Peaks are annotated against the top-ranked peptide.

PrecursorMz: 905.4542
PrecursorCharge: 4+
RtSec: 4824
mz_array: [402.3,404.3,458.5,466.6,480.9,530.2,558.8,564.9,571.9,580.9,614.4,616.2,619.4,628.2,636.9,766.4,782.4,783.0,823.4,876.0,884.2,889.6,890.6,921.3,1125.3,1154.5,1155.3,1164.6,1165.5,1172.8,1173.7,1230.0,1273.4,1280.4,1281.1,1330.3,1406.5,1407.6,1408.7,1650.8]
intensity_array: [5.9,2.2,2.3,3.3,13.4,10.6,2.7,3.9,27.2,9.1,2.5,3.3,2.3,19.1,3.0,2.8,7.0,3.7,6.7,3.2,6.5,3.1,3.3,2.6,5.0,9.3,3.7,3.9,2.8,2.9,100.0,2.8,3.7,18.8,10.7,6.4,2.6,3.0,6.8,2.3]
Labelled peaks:
1280.4	y19++
1330.3	y20++ +V
766.4	b4
823.4	b5 +G
480.9	b6++ +H
530.2	b7++ +V
580.9	b8++ +T
571.9	y9++ or b8-H2O++
628.2	b9-H2O++ or y10-H2O++
1173.7	b16++ or y17++
Peptide: [+304.2071]-FLSNGHVTIPGQQDK[+304.2071]DMFQETMEAMR
Conf.: 90%
Chemical formula: C144[13C]14H250N38[15N]4O48S3
Calculated mass: 3617.7926 Da
Matched intensity: 64%
Cleavages seen: 5 of 25
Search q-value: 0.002
Precursor neutral mass: 3617.788 Da
Residues whose order the peaks leave open: F1-N4, I9-R26

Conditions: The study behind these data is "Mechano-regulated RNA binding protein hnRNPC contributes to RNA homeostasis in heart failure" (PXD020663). The specimen is from Homo sapiens. The digestion used trypsin. Instrument: Orbitrap Fusion Lumos (fragmentation by CID). MS2 resolution: low (0.5 m/z tolerance).